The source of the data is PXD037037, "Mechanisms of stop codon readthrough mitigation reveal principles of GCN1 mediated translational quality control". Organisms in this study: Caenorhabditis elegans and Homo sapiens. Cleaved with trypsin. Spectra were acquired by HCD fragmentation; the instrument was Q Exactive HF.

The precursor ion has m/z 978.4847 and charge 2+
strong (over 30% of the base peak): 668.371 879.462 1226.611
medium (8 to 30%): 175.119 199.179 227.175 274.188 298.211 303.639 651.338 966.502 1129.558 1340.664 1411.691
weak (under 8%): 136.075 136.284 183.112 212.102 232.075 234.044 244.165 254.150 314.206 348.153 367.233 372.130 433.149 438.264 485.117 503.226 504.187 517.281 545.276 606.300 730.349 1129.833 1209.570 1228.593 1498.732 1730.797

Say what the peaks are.
imm(Y) 136.08, y1 175.12, a2 199.18, NP internal 212.10, b2 227.18, AC(cam) internal 232.08, y2 274.19, b3 298.21, PYS internal 348.15, C(cam)SAN internal 433.15, a5 517.28, b5 545.28, y6-NH3 651.34, y6 668.37, b7 730.35, y8 879.46, y9 966.50, y10 1129.56, y11-NH3 1209.57, y11 1226.61, y12 1340.66, y13 1411.69, y14 1498.73

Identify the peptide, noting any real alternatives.
1) ILAC(cam)SANPYSPNPPAEVR (confidence 0.99)